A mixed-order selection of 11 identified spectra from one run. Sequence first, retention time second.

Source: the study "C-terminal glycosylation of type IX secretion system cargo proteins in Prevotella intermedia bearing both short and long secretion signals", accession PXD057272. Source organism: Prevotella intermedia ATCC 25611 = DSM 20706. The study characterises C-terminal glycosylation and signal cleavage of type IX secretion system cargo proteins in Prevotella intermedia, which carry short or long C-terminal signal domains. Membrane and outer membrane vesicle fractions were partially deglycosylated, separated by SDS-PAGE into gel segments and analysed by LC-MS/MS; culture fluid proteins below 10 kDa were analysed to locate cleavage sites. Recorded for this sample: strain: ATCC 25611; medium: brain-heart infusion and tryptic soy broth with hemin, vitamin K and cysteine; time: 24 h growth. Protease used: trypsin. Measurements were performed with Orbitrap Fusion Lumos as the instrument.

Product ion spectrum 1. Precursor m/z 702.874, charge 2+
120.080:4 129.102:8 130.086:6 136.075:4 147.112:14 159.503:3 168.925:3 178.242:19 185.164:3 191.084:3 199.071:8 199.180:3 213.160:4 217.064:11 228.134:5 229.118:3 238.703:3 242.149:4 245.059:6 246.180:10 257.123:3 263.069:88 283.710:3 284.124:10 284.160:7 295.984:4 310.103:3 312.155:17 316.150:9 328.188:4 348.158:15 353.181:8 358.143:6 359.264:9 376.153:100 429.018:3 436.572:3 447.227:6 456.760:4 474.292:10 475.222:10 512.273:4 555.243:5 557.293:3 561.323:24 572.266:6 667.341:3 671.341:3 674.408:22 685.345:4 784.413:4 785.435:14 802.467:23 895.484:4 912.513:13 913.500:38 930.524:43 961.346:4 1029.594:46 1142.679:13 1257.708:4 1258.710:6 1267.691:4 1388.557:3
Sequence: M(+15.99)DLVQQLSDIVK - 0.99
Assignments:
376.153 → b3
263.069 → b2
1029.594 → y9
930.524 → y8
913.500 → y8-17
561.323 → y5
802.467 → y7
674.408 → y6
312.155 → b3-64
348.158 → a3
785.435 → y7-17
147.112 → y1
912.513 → y8-18
1142.679 → y10
246.180 → y2
474.292 → y4
475.222 → b4
316.150 → internal-LSD
359.264 → y3
199.071 → b2-64
129.102 → y1-18
447.227 → a4
358.143 → b3-18
130.086 → y1-17
1258.710 → y11 isotope
245.059 → b2-18
228.134 → internal-VQ
242.149 → internal-QL
328.188 → internal-DLV
213.160 → internal-LV
1257.708 → y11
456.760 → y8-18^2+
257.123 → internal-QQ
229.118 → internal-DL
185.164 → internal-LV-28
667.341 → b6-64
Retention time: 49.0 min

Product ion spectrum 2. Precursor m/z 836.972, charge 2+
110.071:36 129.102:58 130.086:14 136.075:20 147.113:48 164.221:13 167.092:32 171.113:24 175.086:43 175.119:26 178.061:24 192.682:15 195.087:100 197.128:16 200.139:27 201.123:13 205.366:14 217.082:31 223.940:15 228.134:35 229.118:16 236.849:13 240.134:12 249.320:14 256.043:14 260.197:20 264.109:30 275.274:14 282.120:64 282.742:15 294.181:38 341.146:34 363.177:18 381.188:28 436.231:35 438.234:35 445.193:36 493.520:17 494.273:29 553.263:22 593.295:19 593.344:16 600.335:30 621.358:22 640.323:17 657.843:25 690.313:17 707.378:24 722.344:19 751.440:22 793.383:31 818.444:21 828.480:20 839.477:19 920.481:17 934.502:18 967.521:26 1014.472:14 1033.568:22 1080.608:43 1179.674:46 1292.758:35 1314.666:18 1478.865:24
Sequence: GHSVLVIEHNLDVIK - 0.99
Assignments:
195.087 → b2
282.120 → b3
129.102 → y1-18
147.113 → y1
1179.674 → y10
1080.608 → y9
110.071 → imm H
1292.758 → y11
228.134 → internal-NL
167.092 → a2
600.335 → b11^2+
264.109 → b3-18
494.273 → b5
381.188 → b4
200.139 → internal-NL-28
967.521 → y8
657.843 → b12^2+
707.378 → b13^2+
1478.865 → y13
260.197 → y2
363.177 → b4-18
593.344 → b6
229.118 → internal-LD
130.086 → y1-17
201.123 → internal-LD-28
Retention time: 34.6 min

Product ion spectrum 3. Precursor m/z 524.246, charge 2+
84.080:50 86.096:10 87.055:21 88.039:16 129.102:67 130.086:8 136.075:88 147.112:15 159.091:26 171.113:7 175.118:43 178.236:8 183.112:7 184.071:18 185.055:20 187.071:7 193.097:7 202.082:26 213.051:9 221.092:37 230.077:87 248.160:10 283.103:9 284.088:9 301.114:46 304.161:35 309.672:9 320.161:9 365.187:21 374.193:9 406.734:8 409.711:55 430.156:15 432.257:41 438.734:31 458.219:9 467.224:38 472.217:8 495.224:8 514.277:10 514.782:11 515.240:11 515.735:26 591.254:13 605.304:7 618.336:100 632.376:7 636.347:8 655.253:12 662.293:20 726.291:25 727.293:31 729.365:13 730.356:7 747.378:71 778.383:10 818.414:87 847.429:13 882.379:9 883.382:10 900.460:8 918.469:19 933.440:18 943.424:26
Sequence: NDAEWKER - 0.99
Assignments:
618.336 → y4
230.077 → b2
818.414 → y6
747.378 → y5
409.711 → y6^2+
84.080 → imm K-17
301.114 → b3
175.118 → y1
432.257 → y3
467.224 → y7^2+
304.161 → y2
202.082 → a2
159.091 → imm W
515.735 → precursor-17^2+
87.055 → a1
365.187 → y5-18^2+
933.440 → y7
88.039 → imm D
430.156 → b4
729.365 → y5-18
515.240 → precursor-18^2+
374.193 → y5^2+
283.103 → b3-18
458.219 → y7-18^2+
309.672 → y4^2+
284.088 → b3-17
213.051 → b2-17
730.356 → y5-17
187.071 → internal-DA
Likely co-fragmented peptide: YGVAC(+57.02)NM(+15.99)SK (2+, m/z 523.22): y1 147.112, b2 221.092, b3 320.161, y4 495.224, y5 655.253, y6 726.291, y8 882.379
Retention time: 19.2 min

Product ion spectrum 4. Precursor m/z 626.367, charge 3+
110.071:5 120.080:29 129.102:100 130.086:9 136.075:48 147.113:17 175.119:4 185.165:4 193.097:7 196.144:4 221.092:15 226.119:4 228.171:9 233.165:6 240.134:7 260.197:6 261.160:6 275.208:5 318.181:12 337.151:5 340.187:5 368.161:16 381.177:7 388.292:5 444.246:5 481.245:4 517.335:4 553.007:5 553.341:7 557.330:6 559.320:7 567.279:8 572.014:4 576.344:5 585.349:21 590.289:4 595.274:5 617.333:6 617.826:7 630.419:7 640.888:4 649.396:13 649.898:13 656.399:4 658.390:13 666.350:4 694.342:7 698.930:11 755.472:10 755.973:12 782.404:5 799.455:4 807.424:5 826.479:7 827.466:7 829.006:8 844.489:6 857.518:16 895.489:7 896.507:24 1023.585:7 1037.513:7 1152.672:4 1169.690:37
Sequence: YGFIVKPEANKLEIKK - 0.99
Assignments:
129.102 → y1-18
136.075 → imm Y
1169.690 → y10
120.080 → imm F
585.349 → y10^2+
147.113 → y1
857.518 → y15^2+
368.161 → b3
221.092 → b2
649.898 → y11^2+ isotope
649.396 → y11^2+
755.973 → y13^2+ isotope
318.181 → internal-GFI
698.930 → y12^2+
755.472 → y13^2+
130.086 → y1-17
228.171 → internal-VK
829.006 → y14^2+
630.419 → y5
553.341 → y14^3+ isotope
193.097 → a2
233.165 → internal-FI-28
261.160 → internal-FI
576.344 → y10-18^2+
275.208 → y2
553.007 → y14^3+
388.292 → y3
572.014 → y15^3+
640.888 → y11-17^2+
517.335 → y4
481.245 → b4
1152.672 → y10-17
Retention time: 29.8 min

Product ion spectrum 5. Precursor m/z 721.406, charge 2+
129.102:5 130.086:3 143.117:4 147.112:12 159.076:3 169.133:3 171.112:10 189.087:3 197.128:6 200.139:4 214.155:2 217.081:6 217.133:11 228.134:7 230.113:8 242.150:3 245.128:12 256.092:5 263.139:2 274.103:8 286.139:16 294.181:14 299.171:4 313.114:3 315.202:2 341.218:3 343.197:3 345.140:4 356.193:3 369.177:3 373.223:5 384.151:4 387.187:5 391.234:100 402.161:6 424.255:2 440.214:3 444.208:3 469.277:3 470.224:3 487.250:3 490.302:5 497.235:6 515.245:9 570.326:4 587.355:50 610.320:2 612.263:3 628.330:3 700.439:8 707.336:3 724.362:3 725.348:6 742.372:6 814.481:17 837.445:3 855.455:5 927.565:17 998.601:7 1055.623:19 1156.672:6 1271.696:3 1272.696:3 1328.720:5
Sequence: LGDTGALNIPVPFK - 0.99
Assignments:
391.234 → y3
587.355 → y5
1055.623 → y10
814.481 → y7
927.565 → y8
286.139 → b3
294.181 → y2
147.112 → y1
245.128 → internal-PF
217.133 → internal-PF-28
171.112 → b2
515.245 → b6
274.103 → internal-GDT
700.439 → y6
230.113 → internal-TGA
998.601 → y9
228.134 → internal-LN
725.348 → b8-17
497.235 → b6-18
217.081 → internal-DT
1156.672 → y11
197.128 → internal-PV
742.372 → b8
1328.720 → y13
373.223 → y3-18
387.187 → b4
855.455 → b9
129.102 → y1-18
256.092 → internal-GDT-18
490.302 → y4
143.117 → a2
570.326 → y5-17
200.139 → internal-LN-28
345.140 → internal-DTGA
299.171 → internal-ALN
724.362 → b8-18
130.086 → y1-17
343.197 → internal-TGAL
1272.696 → y12 isotope
356.193 → internal-GALN
444.208 → b5
159.076 → internal-TG
487.250 → a6
628.330 → b7
341.218 → internal-LNI
189.087 → internal-DT-28
837.445 → b9-18
369.177 → b4-18
242.150 → internal-GAL
1271.696 → y12
169.133 → internal-PV-28
610.320 → b7-18
424.255 → internal-NIPV
Retention time: 48.5 min

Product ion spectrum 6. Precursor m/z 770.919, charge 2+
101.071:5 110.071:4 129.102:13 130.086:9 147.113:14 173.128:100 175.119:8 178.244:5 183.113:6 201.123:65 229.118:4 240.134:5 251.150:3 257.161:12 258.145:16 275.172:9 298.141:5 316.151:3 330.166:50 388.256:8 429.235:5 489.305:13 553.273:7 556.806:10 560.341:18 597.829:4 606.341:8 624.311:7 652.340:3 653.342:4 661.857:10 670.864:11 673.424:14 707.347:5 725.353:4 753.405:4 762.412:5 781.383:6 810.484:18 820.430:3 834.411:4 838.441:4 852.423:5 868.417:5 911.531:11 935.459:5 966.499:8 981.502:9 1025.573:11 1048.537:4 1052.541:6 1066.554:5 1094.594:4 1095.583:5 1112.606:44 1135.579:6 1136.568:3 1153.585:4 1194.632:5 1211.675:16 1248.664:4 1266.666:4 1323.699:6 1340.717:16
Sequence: SIEVSNTHLATLQK - 0.99
Assignments:
173.128 → a2
201.123 → b2
330.166 → b3
1112.606 → y10
810.484 → y7
560.341 → y5
1211.675 → y11
1340.717 → y12
258.145 → y2-17
147.113 → y1
673.424 → y6
129.102 → y1-18
489.305 → y4
257.161 → y2-18
1025.573 → y9
670.864 → y12^2+
911.531 → y8
556.806 → y10^2+
661.857 → y12-18^2+
275.172 → y2
130.086 → y1-17
981.502 → b9
606.341 → y11^2+
388.256 → y3
183.113 → b2-18
1323.699 → y12-17
1135.579 → b11-18
1052.541 → b10
429.235 → b4
1095.583 → y10-17
762.412 → precursor-17^2+
868.417 → b8
101.071 → imm Q
298.141 → internal-EVS-18
1153.585 → b11
229.118 → internal-EV
1266.666 → b12
597.829 → y11-17^2+
1248.664 → b12-18
110.071 → imm H
1094.594 → y10-18
1136.568 → b11-17
316.151 → internal-EVS
251.150 → internal-HL
Retention time: 28.9 min

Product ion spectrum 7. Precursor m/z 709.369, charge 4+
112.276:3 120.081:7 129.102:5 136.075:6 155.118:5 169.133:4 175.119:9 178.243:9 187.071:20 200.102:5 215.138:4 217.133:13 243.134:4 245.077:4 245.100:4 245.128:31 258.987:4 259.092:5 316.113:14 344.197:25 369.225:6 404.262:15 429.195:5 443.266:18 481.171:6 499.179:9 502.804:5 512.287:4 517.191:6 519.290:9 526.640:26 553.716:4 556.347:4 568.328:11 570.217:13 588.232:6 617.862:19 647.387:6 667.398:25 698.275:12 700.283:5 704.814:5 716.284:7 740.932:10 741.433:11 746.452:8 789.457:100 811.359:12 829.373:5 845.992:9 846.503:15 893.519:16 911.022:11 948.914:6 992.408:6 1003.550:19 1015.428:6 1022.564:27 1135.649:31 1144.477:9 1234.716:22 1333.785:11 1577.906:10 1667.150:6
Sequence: EDGSQAQLGEELPFVVIEFVKDTKR - 0.99
Assignments:
789.457 → y13^2+
245.128 → internal-PF
1135.649 → y9
1022.564 → y8
526.640 → y13^3+
344.197 → internal-PFV
667.398 → y11^2+
1234.716 → y10
187.071 → internal-GE
617.862 → y10^2+
1003.550 → y17^2+
443.266 → internal-PFVV
893.519 → y7
404.262 → y3
316.113 → internal-GEE
217.133 → internal-PF-28
570.217 → b6-18
811.359 → b8-18
698.275 → b7-18
568.328 → y9^2+
1333.785 → y11
741.433 → y12^2+ isotope
740.932 → y12^2+
1577.906 → y13
499.179 → b5-18
519.290 → y4
175.119 → y1
845.992 → y14^2+
1144.477 → b11
746.452 → y6
716.284 → b7
120.081 → imm F
517.191 → b5
588.232 → b6
647.387 → y5
1015.428 → b10
200.102 → internal-QA
829.373 → b8
429.195 → internal-LGEE
259.092 → internal-EE
556.347 → internal-PFVVI
243.134 → internal-EL
245.077 → b2
215.138 → internal-EL-28
Retention time: 55.7 min

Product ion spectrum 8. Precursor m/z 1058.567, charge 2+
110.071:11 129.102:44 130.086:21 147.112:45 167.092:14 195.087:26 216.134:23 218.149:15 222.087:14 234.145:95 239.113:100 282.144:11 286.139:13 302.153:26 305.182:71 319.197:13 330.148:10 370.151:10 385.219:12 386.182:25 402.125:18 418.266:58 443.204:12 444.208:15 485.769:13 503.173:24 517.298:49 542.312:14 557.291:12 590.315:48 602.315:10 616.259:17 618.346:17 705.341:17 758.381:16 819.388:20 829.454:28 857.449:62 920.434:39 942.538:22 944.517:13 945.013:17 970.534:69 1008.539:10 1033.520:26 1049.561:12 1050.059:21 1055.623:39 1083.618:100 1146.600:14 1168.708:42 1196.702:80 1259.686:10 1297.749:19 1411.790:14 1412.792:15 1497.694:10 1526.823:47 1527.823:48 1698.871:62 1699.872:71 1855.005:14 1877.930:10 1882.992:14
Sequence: LDRNTTGVLLLTNDGDLASK - 0.99
Assignments:
1083.618 → b10
234.145 → y2
1196.702 → b11
1699.872 → b16 isotope
305.182 → y3
970.534 → b9
1698.871 → b16
857.449 → b8
418.266 → y4
590.315 → y6
1527.823 → b14 isotope
1526.823 → b14
147.112 → y1
129.102 → y1-18
1168.708 → a11
1055.623 → a10
920.434 → y9
829.454 → a8
1033.520 → y10
216.134 → y2-18
942.538 → a9
130.086 → y1-17
1050.059 → precursor-17^2+
819.388 → y8
1297.749 → b12
402.125 → internal-NDGD
945.013 → y18^2+ isotope
705.341 → y7
758.381 → b7
444.208 → internal-LTND
1412.792 → b13 isotope
1882.992 → b18
1855.005 → a18
542.312 → b10^2+
1146.600 → y11
1411.790 → b13
944.517 → y18^2+
286.139 → internal-GDL
385.219 → b3
1049.561 → precursor-18^2+
1259.686 → y12
Likely co-fragmented peptide: THFGLGNDTYFIETPTTAK (2+, m/z 1057.01): y2 218.149, b2 239.113, y3 319.197, b3 386.182, b4 443.204, y5 517.298, y6 618.346
Retention time: 40.7 min

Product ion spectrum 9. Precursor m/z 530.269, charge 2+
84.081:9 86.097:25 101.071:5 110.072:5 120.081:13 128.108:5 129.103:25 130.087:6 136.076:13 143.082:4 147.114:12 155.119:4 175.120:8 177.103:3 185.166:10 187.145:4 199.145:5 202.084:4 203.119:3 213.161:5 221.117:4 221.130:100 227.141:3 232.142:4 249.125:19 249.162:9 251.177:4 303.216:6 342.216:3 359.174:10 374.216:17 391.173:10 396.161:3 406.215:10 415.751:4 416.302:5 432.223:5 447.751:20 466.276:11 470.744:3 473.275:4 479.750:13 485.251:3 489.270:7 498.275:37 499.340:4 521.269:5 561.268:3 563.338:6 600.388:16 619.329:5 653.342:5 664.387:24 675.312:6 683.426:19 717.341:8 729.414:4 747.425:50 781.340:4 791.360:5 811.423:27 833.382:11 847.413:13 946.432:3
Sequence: TFM(+15.99)TM(+15.99)IRK - 0.99
Assignments:
221.130 → a2
747.425 → y6-64
498.275 → precursor-64^2+
811.423 → y6
86.097 → imm L/I
129.103 → y1-18
664.387 → y5
447.751 → y7-64^2+
249.125 → b2
374.216 → y6-64^2+
600.388 → y5-64
479.750 → y7^2+
120.081 → imm F
147.114 → y1
406.215 → y6^2+
84.081 → imm K-17
563.338 → y4
303.216 → y2
130.087 → y1-17
416.302 → y3
521.269 → precursor-18^2+
499.340 → y4-64
470.744 → y7-18^2+
396.161 → b3
Retention time: 21.7 min

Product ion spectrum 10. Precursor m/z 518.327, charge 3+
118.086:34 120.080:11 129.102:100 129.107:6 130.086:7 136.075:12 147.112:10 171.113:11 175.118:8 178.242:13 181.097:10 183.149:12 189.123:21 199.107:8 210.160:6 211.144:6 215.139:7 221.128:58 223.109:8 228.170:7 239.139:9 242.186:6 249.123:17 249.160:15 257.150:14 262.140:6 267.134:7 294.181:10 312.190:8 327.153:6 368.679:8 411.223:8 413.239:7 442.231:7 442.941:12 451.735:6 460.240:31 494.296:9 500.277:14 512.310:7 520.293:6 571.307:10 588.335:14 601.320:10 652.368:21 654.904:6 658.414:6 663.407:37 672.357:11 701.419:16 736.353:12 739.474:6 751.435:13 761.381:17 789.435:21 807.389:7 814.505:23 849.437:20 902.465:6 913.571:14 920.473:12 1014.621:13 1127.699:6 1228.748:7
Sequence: KVPTLTVIIKPTDK - 0.99
Assignments:
129.102 → y1-18
663.407 → y12^2+
460.240 → y4
814.505 → y7
701.419 → y6
588.335 → y5
913.571 → y8
1014.621 → y9
147.112 → y1
571.307 → y5-17
312.190 → b6-17^2+
442.231 → y4-18
413.239 → internal-PTLT
1228.748 → y11
512.310 → internal-PTLTV
228.170 → b2
130.086 → y1-17
1127.699 → y10
211.144 → b2-17
262.140 → y2
210.160 → b2-18
739.474 → b7
Retention time: 32.6 min

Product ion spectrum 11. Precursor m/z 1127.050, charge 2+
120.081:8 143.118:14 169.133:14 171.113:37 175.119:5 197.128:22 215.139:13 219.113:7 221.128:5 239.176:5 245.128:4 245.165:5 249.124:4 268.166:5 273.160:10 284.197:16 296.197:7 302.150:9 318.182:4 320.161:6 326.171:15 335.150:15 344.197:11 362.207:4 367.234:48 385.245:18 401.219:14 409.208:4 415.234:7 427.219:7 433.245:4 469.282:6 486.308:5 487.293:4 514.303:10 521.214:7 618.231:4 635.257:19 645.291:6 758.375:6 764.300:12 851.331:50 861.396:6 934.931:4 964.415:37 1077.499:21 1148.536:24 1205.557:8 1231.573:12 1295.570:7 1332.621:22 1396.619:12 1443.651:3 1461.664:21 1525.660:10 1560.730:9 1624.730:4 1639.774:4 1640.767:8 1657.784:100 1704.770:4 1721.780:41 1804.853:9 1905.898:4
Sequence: AVLTFPVETM(+15.99)ALLSENGEC(+57.02)R - 0.99
Assignments:
1657.784 → y15-64
851.331 → y7
367.234 → b4-18
1721.780 → y15
964.415 → y8
171.113 → b2
1148.536 → y10
1332.621 → y12-64
197.128 → internal-PV
1461.664 → y13-64
1077.499 → y9
635.257 → y5
385.245 → b4
284.197 → b3
335.150 → y2
326.171 → internal-PVE
143.118 → a2
169.133 → internal-PV-28
215.139 → internal-LT
1231.573 → y11-64
1396.619 → y12
764.300 → y6
344.197 → internal-FPV
514.303 → b5-18
1525.660 → y13
1804.853 → y16-64
1560.730 → y14-64
120.081 → imm F
427.219 → internal-PVET
521.214 → y4
1295.570 → y11
645.291 → internal-PVETM(+15.99)A
861.396 → y15^2+
221.128 → internal-TF-28
175.119 → y1
249.124 → internal-TF
1624.730 → y14
1704.770 → y15-17
618.231 → y5-17
362.207 → internal-LTF
1905.898 → y17-64
934.931 → y16^2+
245.128 → internal-FP
Retention time: 49.7 min